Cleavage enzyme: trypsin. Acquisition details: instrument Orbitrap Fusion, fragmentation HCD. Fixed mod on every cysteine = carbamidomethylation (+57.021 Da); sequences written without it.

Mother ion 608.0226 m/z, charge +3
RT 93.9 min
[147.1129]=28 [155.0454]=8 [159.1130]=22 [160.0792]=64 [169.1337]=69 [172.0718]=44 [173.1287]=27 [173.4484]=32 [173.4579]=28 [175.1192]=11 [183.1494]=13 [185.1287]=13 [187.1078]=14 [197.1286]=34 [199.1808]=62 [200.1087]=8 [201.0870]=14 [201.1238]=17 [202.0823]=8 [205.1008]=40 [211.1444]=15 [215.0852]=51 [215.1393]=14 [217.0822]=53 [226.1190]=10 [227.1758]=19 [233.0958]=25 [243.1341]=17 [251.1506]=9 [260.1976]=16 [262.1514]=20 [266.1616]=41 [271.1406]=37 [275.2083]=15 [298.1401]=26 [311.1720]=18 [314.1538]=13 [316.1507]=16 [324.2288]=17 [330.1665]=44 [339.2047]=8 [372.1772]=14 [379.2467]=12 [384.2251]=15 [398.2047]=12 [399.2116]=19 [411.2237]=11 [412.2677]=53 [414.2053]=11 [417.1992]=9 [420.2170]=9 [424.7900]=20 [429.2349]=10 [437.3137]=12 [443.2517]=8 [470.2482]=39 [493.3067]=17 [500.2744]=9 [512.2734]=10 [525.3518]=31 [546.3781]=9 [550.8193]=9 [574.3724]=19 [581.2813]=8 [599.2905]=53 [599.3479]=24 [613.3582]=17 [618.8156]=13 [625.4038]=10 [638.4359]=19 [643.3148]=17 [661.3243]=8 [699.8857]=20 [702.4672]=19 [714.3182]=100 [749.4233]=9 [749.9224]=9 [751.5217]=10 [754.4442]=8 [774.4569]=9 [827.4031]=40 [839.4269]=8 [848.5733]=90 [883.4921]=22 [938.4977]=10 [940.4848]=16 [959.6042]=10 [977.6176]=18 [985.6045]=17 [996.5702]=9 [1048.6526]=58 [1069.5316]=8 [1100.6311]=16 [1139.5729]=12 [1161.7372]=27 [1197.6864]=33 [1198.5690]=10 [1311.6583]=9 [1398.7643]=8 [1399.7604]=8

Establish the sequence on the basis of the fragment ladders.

Converting the precursor at m/z 608.0226 (3+) to neutral mass gives 1821.046 Da.

Series: y; read from: C-terminus; start: water plus a proton (19.018):
y1 147.1129: +128.0951 = K
y2 275.2083: +128.0954 = K
y3 412.2677: +137.0594 = H
y4 525.3518: +113.0841 = L/I
y5 638.4359: +113.0841 = L/I
y6 751.5217: +113.0858 = L/I
y7 848.5733: +97.0516 = P
y8 977.6176: +129.0443 = E
y9 1048.6526: +71.0350 = A
y10 1161.7372: +113.0846 = L/I
Last y ion to MH+: 660.32 = a gap of unknown composition

b ions read from the N-terminal end; the starting point is a proton (1.007):
b2 233.0958: +232.0885 = possibly M + T
b? 661.3243: +428.2285 = a gap of unknown composition

Putting the steps together: (232.0885 Da)(428.2285 Da)LAEPLLLHKK. This is not a full sequence. L is written for L/I.

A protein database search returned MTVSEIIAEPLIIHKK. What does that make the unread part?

232.0885 Da is MT, whose residues add up to 232.088.
428.2285 Da is VSEI, whose residues add up to 428.227.
Its calculated mass is 1821.043 Da, and the precursor gives 1821.046.

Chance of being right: 99%
Assignments:
mz,ion
147.1129,y1
205.1008,a2
215.0852,b2-H2O
233.0958,b2
275.2083,y2
298.1401,AEP internal
314.1538,b3-H2O
316.1507,VSE internal
324.2288,PLI internal
330.1665,SEI internal
379.2467,IHK internal
411.2237,IAEP internal
412.2677,y3
417.1992,TVSE internal
424.7900,y7++
429.2349,VSEI internal
437.3137,PLII internal
443.2517,SEII internal
525.3518,y4
574.3724,PLIIH internal
638.4359,y5
643.3148,b6-H2O
661.3243,b6
702.4672,PLIIHK internal
751.5217,y6
848.5733,y7
959.6042,y8-H2O
977.6176,y8
1048.6526,y9
1161.7372,y10
Apparently also in the isolation window: GNVIKLEELLDEAHSR, 3+, precursor 608.33. Ions: b2 172.0718, y1 175.1192, y2 262.1514, b3 271.1406, b4 384.2251, y3 399.2116, y4 470.2482, y5 599.2905, b6 625.4038, y6 714.3182, b7 754.4442, y7 827.4031, b8 883.4921, y8 940.4848, b9 996.5702, y9 1069.5316, y10 1198.5690, y11 1311.6583